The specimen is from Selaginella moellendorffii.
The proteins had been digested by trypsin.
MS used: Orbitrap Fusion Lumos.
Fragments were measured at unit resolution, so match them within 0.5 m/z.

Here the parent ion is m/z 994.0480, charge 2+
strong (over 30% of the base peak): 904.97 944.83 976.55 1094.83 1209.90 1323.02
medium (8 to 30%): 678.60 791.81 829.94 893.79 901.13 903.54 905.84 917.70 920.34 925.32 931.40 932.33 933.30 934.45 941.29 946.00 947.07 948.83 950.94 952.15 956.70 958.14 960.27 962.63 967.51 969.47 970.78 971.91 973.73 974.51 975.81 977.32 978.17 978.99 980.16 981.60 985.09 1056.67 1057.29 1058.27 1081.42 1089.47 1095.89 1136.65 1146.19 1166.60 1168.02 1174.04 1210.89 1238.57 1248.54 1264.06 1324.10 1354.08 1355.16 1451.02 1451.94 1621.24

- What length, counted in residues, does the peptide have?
  It has 18 residues.

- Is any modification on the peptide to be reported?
  The answer is no.

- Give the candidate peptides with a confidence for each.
  VPGLGLQLDSSELNLLYR
Confidence: high
Not ruled out: none

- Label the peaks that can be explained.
  678.60 is y(5); 791.81 is y(6); 893.79 is b(9); 944.83 is y(17)^2+; 1094.83 is y(9); 1095.89 is y(9) M+1; 1209.90 is y(10); 1210.89 is y(10) M+1; 1323.02 is y(11); 1324.10 is y(11) M+1; 1451.02 is y(12); 1451.94 is y(12) M+1; 1621.24 is y(14)

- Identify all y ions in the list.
  y5, y6, y9, y10, y11, y12, y14 and y17.

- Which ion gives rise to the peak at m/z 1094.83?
  m/z 1094.83 is identified as y(9), representing the last 9 residues (SSELNLLYR), charge 1+.

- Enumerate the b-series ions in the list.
  b9.

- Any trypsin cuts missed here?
  Missed cleavages: none.